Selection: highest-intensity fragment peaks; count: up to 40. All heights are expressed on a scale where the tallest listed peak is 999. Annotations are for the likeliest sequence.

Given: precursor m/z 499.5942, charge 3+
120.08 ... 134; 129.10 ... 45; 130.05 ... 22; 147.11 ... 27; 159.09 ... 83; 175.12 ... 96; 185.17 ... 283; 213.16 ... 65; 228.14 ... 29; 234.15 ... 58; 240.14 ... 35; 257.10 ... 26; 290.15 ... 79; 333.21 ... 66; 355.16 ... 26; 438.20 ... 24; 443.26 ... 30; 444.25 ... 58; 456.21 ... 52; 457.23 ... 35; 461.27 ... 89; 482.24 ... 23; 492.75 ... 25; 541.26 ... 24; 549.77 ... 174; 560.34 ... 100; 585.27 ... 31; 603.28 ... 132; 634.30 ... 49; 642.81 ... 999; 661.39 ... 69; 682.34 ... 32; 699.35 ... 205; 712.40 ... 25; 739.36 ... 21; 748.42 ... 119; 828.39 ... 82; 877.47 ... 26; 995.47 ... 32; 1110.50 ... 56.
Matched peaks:
- 642.81: y10^2
- 185.17: a2
- 699.35: y11^2
- 549.77: y9^2
- 603.28: y5
- 748.42: b6-18
- 175.12: y1
- 159.09: Imm-W
- 828.39: y7
- 290.15: y2
- 213.16: b2
- 634.30: y10-17^2
- 457.23: internal WNR
- 585.27: y5-18
- 877.47: b7-17
- 492.75: y8^2
- 541.26: y9-17^2
Top hit: VLWNRPQPSEDR 0.99
Calculated mass: 1495.7532 Da; Intensity explained: 70%; Taxon: Homo sapiens; Order taken from the database: P6-Q7, P8-E10
Apparently also in the isolation window: EKDTFESTVQVSK, charge 3, m/z 499.92; its peaks: y1 147.11, y2 234.15, y3 333.21, y4 461.27, y5 560.34, y6 661.39

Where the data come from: Source organism: Homo sapiens. Fragmentation was carried out by HCD.